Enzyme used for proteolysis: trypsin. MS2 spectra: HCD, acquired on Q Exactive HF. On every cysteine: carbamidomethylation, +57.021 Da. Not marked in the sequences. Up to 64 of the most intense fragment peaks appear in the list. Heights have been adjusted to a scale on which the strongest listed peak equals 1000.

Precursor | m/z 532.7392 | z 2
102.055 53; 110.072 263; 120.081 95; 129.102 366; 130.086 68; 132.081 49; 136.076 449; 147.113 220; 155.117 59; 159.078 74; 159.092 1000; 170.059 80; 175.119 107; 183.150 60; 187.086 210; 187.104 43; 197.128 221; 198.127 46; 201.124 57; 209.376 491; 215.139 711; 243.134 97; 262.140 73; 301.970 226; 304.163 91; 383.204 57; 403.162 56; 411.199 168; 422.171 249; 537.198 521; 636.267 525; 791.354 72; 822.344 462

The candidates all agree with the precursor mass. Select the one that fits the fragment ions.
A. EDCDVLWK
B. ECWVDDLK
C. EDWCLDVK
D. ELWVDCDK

D fits best.

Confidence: high
Marked peaks:
- 102.055: a1
- 129.102: y1-18
- 130.086: y1-17
- 147.113: y1
- 159.092: Imm-W
- 215.139: a2
- 243.134: b2
- 262.140: y2
- 403.162: y6-17^2+
- 411.199: b3-18
- 422.171: y3
- 537.198: y4
- 636.267: y5
- 822.344: y6